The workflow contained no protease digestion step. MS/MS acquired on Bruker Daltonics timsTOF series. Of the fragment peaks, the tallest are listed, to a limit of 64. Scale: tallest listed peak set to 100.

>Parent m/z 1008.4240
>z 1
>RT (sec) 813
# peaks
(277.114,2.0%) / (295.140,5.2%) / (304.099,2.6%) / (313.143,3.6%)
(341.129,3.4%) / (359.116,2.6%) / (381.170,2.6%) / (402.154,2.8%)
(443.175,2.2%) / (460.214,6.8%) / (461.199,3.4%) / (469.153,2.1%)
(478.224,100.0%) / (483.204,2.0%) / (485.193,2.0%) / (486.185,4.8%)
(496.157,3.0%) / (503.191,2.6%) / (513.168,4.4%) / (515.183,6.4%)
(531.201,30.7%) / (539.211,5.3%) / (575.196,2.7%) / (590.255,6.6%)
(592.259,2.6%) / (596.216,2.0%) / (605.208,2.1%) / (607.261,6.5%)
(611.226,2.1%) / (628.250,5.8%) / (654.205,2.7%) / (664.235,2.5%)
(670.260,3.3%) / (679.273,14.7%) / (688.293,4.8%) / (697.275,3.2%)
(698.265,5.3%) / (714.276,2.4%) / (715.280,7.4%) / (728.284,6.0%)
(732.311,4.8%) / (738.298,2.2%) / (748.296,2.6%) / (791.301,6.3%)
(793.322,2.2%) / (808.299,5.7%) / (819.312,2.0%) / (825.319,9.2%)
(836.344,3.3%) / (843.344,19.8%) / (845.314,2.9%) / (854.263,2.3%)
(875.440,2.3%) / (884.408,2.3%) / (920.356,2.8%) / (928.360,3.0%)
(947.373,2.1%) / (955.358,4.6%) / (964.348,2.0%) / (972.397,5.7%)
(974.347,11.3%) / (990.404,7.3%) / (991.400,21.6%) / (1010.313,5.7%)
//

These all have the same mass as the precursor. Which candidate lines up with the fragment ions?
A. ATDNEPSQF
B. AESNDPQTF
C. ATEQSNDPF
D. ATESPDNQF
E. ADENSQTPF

A - ATDNEPSQF. Tally of matched b and y ions: 9 for A, 3 for B, 2 for C, 3 for D and 1 for E.

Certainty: 99%
Peak labels:
- internal-PSQ-H2O, 295.140
- internal-PSQ, 313.143
- internal-DNE, 359.116
- y3, 381.170
- b4, 402.154
- y4-H2O, 460.214
- y4-NH3, 461.199
- y4, 478.224
- b5-H2O, 513.168
- b5, 531.201
- y5-NH3, 590.255
- y5, 607.261
- b6-NH3, 611.226
- b6, 628.250
- b7-H2O, 697.275
- b7-NH3, 698.265
- b7, 715.280
- y7-NH3, 819.312
- b8-H2O, 825.319
- y7, 836.344
- b8, 843.344
- y8-NH3, 920.356
- precursor-H2O, 990.404
- precursor-NH3, 991.400